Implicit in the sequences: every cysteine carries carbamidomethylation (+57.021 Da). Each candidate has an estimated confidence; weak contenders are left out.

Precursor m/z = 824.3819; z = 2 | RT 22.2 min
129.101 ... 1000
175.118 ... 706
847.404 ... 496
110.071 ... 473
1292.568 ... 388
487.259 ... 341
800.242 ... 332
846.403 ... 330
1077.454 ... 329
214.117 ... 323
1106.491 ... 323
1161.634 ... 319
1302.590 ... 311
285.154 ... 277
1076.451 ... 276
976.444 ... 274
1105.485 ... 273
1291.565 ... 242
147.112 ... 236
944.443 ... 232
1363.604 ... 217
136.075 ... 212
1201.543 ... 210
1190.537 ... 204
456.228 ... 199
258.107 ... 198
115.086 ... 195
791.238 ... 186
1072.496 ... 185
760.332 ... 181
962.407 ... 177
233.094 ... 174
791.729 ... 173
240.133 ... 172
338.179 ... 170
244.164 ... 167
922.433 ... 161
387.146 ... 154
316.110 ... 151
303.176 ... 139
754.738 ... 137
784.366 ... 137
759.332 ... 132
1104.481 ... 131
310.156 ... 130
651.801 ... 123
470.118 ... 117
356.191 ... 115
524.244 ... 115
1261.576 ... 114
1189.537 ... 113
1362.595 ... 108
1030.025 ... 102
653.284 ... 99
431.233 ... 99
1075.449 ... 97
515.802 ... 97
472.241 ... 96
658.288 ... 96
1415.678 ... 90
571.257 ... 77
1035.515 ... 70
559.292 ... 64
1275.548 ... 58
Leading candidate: MTITEQKYEGEYR (confidence 99%)
Calculated mass: 1646.7610 Da
Matched intensity: 24%
Backbone bonds with an ion: 9 of 12
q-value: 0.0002
Protein match: ATP-binding cassette sub-family D member 3 (ABCD3, P28288)
Position in protein: 254-266
Neutral mass: 1646.749 Da
Stretches of unproven order: M1-T2, K7-Y8, G10-E11
Assigned peaks:
129.101 ... 1000 none
175.118 ... 706 y1
847.404 ... 496 none
110.071 ... 473 none
1292.568 ... 388 b11-H2O
487.259 ... 341 none
800.242 ... 332 none
846.403 ... 330 none
1077.454 ... 329 none
214.117 ... 323 none
1106.491 ... 323 none
1161.634 ... 319 none
1302.590 ... 311 y10
285.154 ... 277 none
1076.451 ... 276 none
976.444 ... 274 none
1105.485 ... 273 none
1291.565 ... 242 none
147.112 ... 236 none
944.443 ... 232 y7
1363.604 ... 217 none
136.075 ... 212 imm(Y)
1201.543 ... 210 y9
1190.537 ... 204 none
456.228 ... 199 none
258.107 ... 198 none
115.086 ... 195 none
791.238 ... 186 none
1072.496 ... 185 y8
760.332 ... 181 none
962.407 ... 177 none
233.094 ... 174 b2
791.729 ... 173 none
240.133 ... 172 none
338.179 ... 170 y2
244.164 ... 167 none
922.433 ... 161 none
387.146 ... 154 none
316.110 ... 151 int(EGE)
303.176 ... 139 none
754.738 ... 137 none
784.366 ... 137 none
759.332 ... 132 none
1104.481 ... 131 none
310.156 ... 130 none
651.801 ... 123 y10(2+)
470.118 ... 117 none
356.191 ... 115 none
524.244 ... 115 y4
1261.576 ... 114 none
1189.537 ... 113 none
1362.595 ... 108 none
1030.025 ... 102 none
653.284 ... 99 y5
431.233 ... 99 none
1075.449 ... 97 none
515.802 ... 97 none
472.241 ... 96 int(ITEQ)
658.288 ... 96 none
1415.678 ... 90 y11
571.257 ... 77 none
1035.515 ... 70 none
559.292 ... 64 none
1275.548 ... 58 none

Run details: This one is from Homo sapiens. The sample was digested using trypsin. The fragments were produced by HCD.